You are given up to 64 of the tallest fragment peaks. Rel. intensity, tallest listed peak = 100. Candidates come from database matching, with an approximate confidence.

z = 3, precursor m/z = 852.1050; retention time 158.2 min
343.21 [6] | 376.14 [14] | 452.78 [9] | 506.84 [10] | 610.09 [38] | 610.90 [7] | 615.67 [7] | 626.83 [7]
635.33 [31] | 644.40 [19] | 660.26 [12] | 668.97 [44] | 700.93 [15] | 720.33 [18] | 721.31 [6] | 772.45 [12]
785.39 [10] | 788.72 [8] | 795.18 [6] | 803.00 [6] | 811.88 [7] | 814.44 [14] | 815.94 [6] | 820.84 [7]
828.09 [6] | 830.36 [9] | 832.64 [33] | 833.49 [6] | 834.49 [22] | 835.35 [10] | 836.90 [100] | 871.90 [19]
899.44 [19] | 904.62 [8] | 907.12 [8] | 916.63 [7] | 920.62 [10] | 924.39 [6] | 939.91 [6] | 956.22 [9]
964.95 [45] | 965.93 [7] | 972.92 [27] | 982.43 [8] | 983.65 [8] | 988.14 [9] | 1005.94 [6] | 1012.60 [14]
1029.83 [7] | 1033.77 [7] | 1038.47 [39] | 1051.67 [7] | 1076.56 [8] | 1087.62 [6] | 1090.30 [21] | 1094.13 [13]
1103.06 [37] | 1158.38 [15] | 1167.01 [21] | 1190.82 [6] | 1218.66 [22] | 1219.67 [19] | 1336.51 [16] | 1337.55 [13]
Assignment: [+229.1629]-FMLVLASNLPEQFDC[+57.0215]AINSR
Estimated probability: 0.90
Modified residues: a TMT 6/10/11-plex tag on the N-terminus and carbamidomethylation on C15
Formula: C110[13C]4H181N28[15N]O33S2
Calculated monoisotopic mass: 2553.2923 Da
Error: +0.4 ppm
Share of listed intensity explained: 28%
Protein: ATPase family AAA domain-containing protein 3B (ATAD3B, Q5T9A4)
Position in protein: 447-466
Species: Homo sapiens
Stretches of unproven order: F1-L5, S7-L9, P10-Q12, C15-I17, N18-R20
Annotated peaks:
y3 376.14
b6²⁺ 452.78
b9²⁺ 610.09
y11-NH3²⁺ or y11-H2O²⁺ 660.26
y11²⁺ 668.97
y6 720.33
y6 13C 721.31
b5 833.49
y7 835.35
b6 904.62
y8 982.43
b8-H2O 1087.62
b17²⁺ 1090.30
b9 1218.66
b9 13C 1219.67
y11 1336.51
y11 13C 1337.55

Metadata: The sample comes from Homo sapiens. Experimental condition: fraction: 17. enzyme=trypsin. Recorded with CID fragmentation (instrument: Orbitrap Fusion Lumos). The fragment scans are low resolution (about ±0.5 m/z).